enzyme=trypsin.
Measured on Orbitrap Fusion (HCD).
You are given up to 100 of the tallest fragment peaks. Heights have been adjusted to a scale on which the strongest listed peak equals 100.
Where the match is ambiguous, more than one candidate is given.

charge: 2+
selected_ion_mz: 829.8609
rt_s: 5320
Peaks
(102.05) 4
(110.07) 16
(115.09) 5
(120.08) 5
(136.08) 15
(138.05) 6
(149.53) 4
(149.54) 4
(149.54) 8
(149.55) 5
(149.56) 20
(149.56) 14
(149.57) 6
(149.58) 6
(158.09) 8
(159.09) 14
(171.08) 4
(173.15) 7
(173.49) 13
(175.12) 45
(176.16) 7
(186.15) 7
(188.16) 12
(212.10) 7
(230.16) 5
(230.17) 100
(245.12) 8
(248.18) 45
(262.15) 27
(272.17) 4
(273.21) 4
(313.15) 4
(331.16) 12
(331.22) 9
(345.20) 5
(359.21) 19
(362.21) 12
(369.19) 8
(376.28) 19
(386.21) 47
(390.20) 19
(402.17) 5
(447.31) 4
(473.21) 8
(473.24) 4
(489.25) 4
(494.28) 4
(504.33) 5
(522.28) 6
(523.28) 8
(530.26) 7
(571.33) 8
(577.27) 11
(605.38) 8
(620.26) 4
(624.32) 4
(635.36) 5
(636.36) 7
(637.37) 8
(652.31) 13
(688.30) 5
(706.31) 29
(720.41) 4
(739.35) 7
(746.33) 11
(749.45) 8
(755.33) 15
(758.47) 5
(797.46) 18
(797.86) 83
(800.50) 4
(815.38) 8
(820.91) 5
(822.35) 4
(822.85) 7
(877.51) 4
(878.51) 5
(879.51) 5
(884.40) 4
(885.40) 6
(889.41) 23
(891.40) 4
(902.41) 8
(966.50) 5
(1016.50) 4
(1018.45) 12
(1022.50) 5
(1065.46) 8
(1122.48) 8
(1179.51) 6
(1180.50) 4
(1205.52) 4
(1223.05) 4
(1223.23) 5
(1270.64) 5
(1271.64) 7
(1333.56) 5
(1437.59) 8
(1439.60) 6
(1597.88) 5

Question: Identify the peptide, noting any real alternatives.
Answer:
1) [+229.1629]-C[+57.0215]M[+15.9949]GPFDEWESR	almost certain

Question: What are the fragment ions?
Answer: 175.12: y1; 262.15: y2; 577.27: y4; 706.31: y5; 1065.46: y8; 1122.48: y9; 390.20: b1; 158.09: y1-NH3; 245.12: y2-NH3; 688.30: y5-H2O; 402.17: y6-H2O^2; 1205.52: y10-CH4SO; 473.24: b2-CH4SO; 530.26: b3-CH4SO; 889.41: b6-CH4SO; 1018.45: b7-CH4SO; 362.21: a1; 797.86: parent-CH4SO^2; 102.05: imm(E); 120.08: imm(F); 159.09: imm(W); 230.17: tag ion

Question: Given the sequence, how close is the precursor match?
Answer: Theoretical m/z = 829.8607, thus error = +0.3 ppm.

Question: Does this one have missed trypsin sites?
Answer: None were missed.